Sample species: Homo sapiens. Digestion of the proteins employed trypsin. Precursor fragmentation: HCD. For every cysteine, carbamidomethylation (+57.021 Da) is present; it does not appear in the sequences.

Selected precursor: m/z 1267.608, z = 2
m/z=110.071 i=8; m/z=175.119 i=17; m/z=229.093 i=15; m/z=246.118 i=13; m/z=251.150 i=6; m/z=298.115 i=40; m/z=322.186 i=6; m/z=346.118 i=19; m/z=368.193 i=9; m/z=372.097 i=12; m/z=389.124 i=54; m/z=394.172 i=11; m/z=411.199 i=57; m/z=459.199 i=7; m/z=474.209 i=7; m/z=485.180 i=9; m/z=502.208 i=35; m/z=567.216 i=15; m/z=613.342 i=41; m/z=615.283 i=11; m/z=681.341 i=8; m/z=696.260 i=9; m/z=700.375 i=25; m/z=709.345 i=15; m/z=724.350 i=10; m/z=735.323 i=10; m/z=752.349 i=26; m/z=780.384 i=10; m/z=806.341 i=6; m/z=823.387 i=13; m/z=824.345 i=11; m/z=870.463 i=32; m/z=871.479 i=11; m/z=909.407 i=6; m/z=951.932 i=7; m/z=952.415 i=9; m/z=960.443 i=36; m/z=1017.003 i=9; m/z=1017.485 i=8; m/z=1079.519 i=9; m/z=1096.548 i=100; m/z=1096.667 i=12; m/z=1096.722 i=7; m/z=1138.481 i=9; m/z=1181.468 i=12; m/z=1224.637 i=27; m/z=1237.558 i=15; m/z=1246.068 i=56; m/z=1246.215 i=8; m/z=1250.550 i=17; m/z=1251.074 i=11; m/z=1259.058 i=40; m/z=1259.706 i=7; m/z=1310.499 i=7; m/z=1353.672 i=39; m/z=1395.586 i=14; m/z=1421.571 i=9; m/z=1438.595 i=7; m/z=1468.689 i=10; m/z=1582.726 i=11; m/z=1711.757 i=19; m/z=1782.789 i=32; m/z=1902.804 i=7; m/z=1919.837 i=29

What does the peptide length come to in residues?
Length: 22 residues.

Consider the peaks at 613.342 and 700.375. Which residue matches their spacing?
The gap comes to 87.033. The residue that fits is serine (S), residue mass 87.032.

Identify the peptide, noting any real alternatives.
(carb)-GQCIIHAENDEKPEGLSPNLNR 99%

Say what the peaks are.
110.071: Imm-H
175.119: y(1)
229.093: b(2)
322.186: int(IHA)
372.097: b(3)-NH3
389.124: b(3)
474.209: a(4)
485.180: b(4)-NH3
502.208: b(4)
613.342: y(5)
700.375: y(6)
735.323: b(6)-NH3
752.349: b(6)
823.387: b(7)
909.407: b(16)-NH3^2
1017.003: y(18)^2